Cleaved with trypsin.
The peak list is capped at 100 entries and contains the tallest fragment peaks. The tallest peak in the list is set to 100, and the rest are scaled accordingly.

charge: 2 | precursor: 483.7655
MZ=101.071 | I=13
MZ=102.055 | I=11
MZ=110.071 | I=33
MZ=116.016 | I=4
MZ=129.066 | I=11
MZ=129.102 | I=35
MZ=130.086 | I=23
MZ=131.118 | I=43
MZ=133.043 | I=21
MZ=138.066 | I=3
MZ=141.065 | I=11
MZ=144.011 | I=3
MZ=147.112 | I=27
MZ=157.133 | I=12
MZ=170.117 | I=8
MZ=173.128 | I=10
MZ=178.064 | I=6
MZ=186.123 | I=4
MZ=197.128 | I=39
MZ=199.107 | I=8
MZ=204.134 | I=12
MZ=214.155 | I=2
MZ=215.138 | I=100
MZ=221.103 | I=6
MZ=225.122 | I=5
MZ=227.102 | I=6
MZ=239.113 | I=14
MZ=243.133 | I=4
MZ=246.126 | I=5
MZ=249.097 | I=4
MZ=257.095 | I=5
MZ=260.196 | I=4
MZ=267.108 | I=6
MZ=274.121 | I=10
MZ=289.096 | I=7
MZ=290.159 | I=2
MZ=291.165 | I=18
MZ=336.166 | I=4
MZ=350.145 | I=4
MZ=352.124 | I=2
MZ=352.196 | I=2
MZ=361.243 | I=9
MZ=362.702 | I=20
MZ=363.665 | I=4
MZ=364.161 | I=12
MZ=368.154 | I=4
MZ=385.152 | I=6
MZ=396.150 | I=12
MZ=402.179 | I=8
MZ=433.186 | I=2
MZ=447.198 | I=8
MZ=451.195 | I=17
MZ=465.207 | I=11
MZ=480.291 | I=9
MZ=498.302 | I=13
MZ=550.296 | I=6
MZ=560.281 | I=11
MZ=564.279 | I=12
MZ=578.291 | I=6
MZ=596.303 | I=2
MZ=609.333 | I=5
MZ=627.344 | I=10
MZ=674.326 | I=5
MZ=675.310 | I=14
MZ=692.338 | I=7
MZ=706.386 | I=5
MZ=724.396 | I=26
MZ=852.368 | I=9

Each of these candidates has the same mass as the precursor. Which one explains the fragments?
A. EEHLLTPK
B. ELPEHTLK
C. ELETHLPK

B.

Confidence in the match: 0.99
Annotation: [(102.055, "a1"), (110.071, "immonium H"), (129.102, "y1-H2O"), (130.086, "y1-NH3"), (147.112, "y1"), (215.138, "a2"), (225.122, "b2-H2O"), (243.133, "b2"), (260.196, "y2"), (350.145, "internal EHT-H2O"), (352.196, "internal HTL"), (361.243, "y3"), (362.702, "y6²⁺"), (364.161, "internal PEH"), (368.154, "internal EHT"), (465.207, "internal PEHT"), (480.291, "y4-H2O"), (498.302, "y4"), (578.291, "internal PEHTL"), (609.333, "y5-H2O"), (627.344, "y5"), (706.386, "y6-H2O"), (724.396, "y6")]